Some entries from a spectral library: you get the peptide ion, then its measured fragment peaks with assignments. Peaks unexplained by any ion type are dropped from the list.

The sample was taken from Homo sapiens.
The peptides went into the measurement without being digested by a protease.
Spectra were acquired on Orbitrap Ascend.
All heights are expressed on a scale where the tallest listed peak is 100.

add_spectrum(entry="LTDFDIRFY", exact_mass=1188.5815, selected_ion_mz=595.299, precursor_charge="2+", peakList={975.458: (100, "y7"), 598.335: (52, "y4"), 1076.505: (48, "y8"), 860.432: (34, "y6"), 713.361: (20, "y5"), 187.144: (20, "a2"), 120.081: (16, "immonium F"), 136.076: (13, "immonium Y"), 215.139: (9, "b2"), 485.251: (6, "y3"), 312.156: (5, "b3-18"), 330.167: (5, "b3"), 197.129: (3, "b2-18"), 479.176: (3, "int(TDFD)"), 468.225: (3, "y3-17"), 477.230: (2, "b4")})
Probability correct: 99%

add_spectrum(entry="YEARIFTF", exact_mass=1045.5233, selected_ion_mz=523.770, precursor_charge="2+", peakList={120.081: (100, "immonium F"), 166.086: (65, "y1"), 754.425: (45, "y6"), 136.076: (39, "immonium Y"), 780.404: (27, "b6"), 881.451: (23, "b7"), 883.468: (22, "y7"), 265.119: (15, "a2"), 853.460: (9, "a7"), 267.134: (8, "y2"), 752.410: (8, "a6"), 633.338: (7, "b5")})
Probability correct: 99%

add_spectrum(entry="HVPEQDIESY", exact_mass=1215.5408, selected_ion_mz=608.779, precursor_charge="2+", peakList={948.445: (100, "b8"), 269.113: (70, "y2"), 706.316: (58, "b6"), 182.082: (52, "y1"), 819.401: (52, "b7"), 136.076: (40, "immonium Y"), 470.188: (36, "int(PEQD)"), 237.135: (33, "b2"), 1035.476: (21, "b9"), 209.140: (21, "a2"), 1017.466: (15, "b9-18"), 110.071: (13, "immonium H"), 251.103: (13, "y2-18"), 962.412: (13, "y8-18"), 463.232: (11, "b4")})
Probability correct: 99%